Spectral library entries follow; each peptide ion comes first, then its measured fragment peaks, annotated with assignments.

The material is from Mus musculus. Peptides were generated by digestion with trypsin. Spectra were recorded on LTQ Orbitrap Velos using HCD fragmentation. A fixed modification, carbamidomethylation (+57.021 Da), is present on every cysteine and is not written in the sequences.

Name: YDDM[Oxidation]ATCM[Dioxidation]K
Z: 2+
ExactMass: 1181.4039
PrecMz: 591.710
mz: [955.33, 840.31, 725.30, 642.25, 631.34, 624.24, 571.22, 555.21, 550.21, 471.17, 470.17, 453.16, 452.16, 413.16, 394.12, 390.19, 342.13, 334.11, 331.96, 326.11, 325.11, 324.07, 313.95, 310.14, 307.01, 296.08, 295.94, 290.10, 279.10, 275.99, 263.07, 262.09, 251.10, 248.02, 243.05, 233.98, 233.09, 230.99, 229.93, 228.02, 226.02, 215.06, 212.02, 211.92, 210.03, 207.11, 199.07, 182.05, 178.05, 175.12, 171.08, 163.06, 147.11, 147.04, 145.05, 136.08, 133.03, 130.09, 129.10, 127.04, 119.05, 110.07, 91.05, 84.08]
y: [493, 550, 460, 976, 269, 177, 902, 210, 176, 271, 1213, 215, 163, 255, 783, 244, 340, 189, 178, 239, 212, 219, 260, 991, 184, 191, 271, 194, 584, 478, 305, 248, 1088, 1260, 977, 194, 1119, 1036, 360, 283, 458, 168, 428, 253, 1339, 456, 300, 289, 171, 346, 170, 246, 530, 213, 542, 9999, 2856, 303, 752, 212, 378, 246, 465, 690]
ion: [null, null, "y6-64", "y5", null, "y5-18", "y4", null, null, null, "y3", null, "y3-18", null, "b3", null, null, "DM[Oxidation]A internal", null, null, null, "CM[Dioxidation] internal", null, "y2", null, null, null, null, "b2", null, null, "TC internal", "a2", null, null, null, null, null, null, null, null, null, null, null, null, null, null, null, null, null, null, null, "y1", null, null, "immonium Y", null, "y1-17", "y1-18", null, null, null, null, "immonium K-17"]
Confidence: 90%